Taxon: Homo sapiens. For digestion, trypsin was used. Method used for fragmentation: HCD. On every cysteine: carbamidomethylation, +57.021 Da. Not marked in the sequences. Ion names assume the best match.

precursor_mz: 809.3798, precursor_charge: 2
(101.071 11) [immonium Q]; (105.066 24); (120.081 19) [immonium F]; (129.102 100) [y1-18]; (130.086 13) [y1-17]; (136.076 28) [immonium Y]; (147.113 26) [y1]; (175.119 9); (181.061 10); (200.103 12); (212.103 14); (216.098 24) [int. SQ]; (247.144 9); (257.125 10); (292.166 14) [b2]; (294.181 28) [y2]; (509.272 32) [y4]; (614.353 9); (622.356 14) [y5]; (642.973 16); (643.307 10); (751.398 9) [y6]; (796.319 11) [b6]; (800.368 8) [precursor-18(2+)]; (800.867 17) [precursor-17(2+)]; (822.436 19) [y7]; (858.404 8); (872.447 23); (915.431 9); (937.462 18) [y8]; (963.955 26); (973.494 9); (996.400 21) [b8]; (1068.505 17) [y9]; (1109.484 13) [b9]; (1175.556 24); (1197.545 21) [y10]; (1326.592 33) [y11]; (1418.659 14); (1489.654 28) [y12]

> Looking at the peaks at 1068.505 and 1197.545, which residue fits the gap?
Observed 129.040, residue mass 129.043, matched to glutamate (E).

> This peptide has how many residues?
The peptide has 13 residues.

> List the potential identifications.
1. KYEEMN[+0.9840]AEISQFK, confident, 99%

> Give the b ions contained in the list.
b2, b6, b8 and b9.